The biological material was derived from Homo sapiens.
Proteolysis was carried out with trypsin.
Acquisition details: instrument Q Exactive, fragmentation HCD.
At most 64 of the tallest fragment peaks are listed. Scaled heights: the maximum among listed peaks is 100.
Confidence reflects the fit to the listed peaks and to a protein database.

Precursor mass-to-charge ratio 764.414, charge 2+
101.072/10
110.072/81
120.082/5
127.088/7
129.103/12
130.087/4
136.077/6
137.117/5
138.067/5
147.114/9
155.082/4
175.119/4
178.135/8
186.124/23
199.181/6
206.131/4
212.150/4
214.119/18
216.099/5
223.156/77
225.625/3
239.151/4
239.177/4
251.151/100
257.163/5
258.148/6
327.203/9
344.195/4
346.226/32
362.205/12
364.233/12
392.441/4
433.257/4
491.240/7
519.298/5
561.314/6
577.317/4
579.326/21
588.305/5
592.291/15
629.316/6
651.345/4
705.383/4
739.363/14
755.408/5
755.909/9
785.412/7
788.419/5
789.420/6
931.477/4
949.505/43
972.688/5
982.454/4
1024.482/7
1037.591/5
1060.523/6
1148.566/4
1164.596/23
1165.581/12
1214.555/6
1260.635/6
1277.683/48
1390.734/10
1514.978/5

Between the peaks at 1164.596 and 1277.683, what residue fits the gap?
A gap of 113.087 fits leucine or isoleucine (L/I), residue mass 113.084.

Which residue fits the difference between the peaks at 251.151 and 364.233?
Gap 113.082: leucine or isoleucine (L/I), residue mass 113.084.

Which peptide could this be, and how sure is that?
HLLSQPLFTESQK
Estimated confidence: high

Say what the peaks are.
101.072  immonium Q
110.072  immonium H
120.082  immonium F
129.103  y1-H2O
130.087  y1-NH3
147.114  y1
216.099  internal SQ
223.156  a2
251.151  b2
257.163  y2-H2O
258.148  y2-NH3
344.195  y3-H2O
346.226  b3-H2O
362.205  y3
364.233  b3
433.257  b4-H2O
491.240  y4
519.298  b9^2
561.314  b5-H2O
579.326  b5
588.305  internal PLFTE
592.291  y5
739.363  y6
755.408  p-H2O^2
755.909  p-NH3^2
931.477  y8-H2O
949.505  y8
1037.591  b9
1060.523  y9-NH3
1164.596  y10
1260.635  y11-NH3
1277.683  y11

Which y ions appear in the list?
y1, y3, y4, y5, y6, y8, y10 and y11.